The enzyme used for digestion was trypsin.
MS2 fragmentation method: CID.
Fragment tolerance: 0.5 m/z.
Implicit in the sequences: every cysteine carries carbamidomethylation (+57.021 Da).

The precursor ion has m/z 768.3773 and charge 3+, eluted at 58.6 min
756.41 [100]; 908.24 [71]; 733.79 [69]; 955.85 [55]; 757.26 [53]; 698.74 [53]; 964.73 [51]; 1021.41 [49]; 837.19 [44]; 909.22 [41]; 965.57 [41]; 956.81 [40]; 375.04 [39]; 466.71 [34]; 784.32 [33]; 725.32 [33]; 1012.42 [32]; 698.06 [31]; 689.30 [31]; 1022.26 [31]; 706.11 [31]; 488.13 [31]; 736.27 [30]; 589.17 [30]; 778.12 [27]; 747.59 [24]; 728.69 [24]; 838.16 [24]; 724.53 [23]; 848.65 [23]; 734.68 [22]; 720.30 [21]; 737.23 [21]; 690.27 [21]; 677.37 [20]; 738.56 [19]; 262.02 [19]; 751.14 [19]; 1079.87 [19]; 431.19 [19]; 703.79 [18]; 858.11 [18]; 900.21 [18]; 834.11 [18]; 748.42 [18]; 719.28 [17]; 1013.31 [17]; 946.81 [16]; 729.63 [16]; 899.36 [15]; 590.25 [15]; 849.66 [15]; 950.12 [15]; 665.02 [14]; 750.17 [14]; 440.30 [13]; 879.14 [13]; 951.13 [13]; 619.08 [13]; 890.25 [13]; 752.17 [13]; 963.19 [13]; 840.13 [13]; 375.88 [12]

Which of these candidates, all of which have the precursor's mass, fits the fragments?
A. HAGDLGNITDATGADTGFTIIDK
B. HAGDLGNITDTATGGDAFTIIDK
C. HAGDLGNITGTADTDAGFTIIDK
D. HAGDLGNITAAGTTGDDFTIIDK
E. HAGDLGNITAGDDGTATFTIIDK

E.

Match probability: 99%
Labelled peaks: 262.02 = y2+ | 375.04 = y3+ | 488.13 = y4+ | 589.17 = y5+ | 736.27 = y6+ | 837.19 = y7+ | 677.37 = y13++ | 665.02 = b7+ | 778.12 = b8+ | 879.14 = b9+ | 440.30 = b9++ | 619.08 = b13++ | 698.74 = b15++ | 733.79 = b16++ | 784.32 = b17++ | 964.73 = b20++ | 1021.41 = b21++ | 719.28 = y6-NH3+ | 703.79 = y14-H2O++ | 689.30 = b15-H2O++ | 899.36 = b19-H2O++ | 908.24 = b19++ or y8+ | 375.88 = y3+ M+1 | 590.25 = y5+ M+1 | 838.16 = y7+ M+1